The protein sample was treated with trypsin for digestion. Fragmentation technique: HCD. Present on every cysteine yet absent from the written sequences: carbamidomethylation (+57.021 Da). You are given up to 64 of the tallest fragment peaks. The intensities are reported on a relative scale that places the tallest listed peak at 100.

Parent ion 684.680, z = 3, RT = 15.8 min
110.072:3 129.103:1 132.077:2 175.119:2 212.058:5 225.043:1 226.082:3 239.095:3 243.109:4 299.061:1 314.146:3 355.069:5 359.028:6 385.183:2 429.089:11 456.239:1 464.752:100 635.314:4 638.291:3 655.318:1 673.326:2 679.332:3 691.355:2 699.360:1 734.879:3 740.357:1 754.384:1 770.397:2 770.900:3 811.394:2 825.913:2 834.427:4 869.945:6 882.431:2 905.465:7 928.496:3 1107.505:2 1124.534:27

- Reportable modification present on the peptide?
  Modifications to report: none.

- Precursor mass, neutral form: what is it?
  M = (m/z − 1.00728) × 3 = 2051.018 Da.

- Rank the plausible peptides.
  NQAAQAAKPEDPRSQGVER, probability 99%

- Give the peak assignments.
  y1: 175.119
b2-17: 226.082
b2: 243.109
b3: 314.146
b4: 385.183
y8-17^2: 456.239
y8^2: 464.752
y11^2: 635.314
b7-17: 638.291
b7: 655.318
y12^2: 699.360
y13^2: 734.879
y14^2: 770.397
y14^2 iso1: 770.900
y15-17^2: 825.913
y15^2: 834.427
y16^2: 869.945
y17^2: 905.465
y8: 928.496
b11-17: 1107.505
b11: 1124.534

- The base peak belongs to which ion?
  The ion at m/z 464.752 is y8^2, corresponding to the last 8 residues (PRSQGVER), charge 2+.

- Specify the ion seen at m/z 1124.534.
  m/z 1124.534 is labelled b11, which refers to the first 11 residues (NQAAQAAKPED), charge 1+.